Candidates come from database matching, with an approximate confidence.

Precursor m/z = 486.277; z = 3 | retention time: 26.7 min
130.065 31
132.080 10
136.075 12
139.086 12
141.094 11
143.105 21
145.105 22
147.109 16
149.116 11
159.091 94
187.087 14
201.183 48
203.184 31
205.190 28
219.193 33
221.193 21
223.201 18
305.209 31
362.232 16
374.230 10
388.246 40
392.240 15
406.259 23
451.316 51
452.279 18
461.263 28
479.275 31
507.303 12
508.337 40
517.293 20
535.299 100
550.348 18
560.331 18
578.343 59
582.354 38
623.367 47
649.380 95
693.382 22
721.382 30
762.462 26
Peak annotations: {"451.316": "y1 +K[+304.2054]", "508.337": "y2 +G", "623.367": "y3 +D", "406.259": "b1 +[+304.2054]-T", "535.299": "b2 +E", "721.382": "b3 +W", "517.293": "b2-H2O", "507.303": "a2", "693.382": "a3", "159.091": "imm(W)", "305.209": "whole tag"}
Peptide matches:
1. [+304.2054]-TEWLDGK[+304.2054] (99%)
Monoisotopic mass: 1455.8183 Da; Explained intensity: 39%; Neutral mass: 1455.809 Da

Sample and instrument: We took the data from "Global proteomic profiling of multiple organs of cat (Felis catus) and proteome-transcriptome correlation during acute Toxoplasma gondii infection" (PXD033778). Derived from Felis catus. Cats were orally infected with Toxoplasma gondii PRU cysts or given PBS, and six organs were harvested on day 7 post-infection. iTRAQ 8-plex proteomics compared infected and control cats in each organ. Recorded for this sample: time: 7 days post-infection. Digestion of the proteins employed trypsin. Measurements were performed with TripleTOF 5600 as the instrument.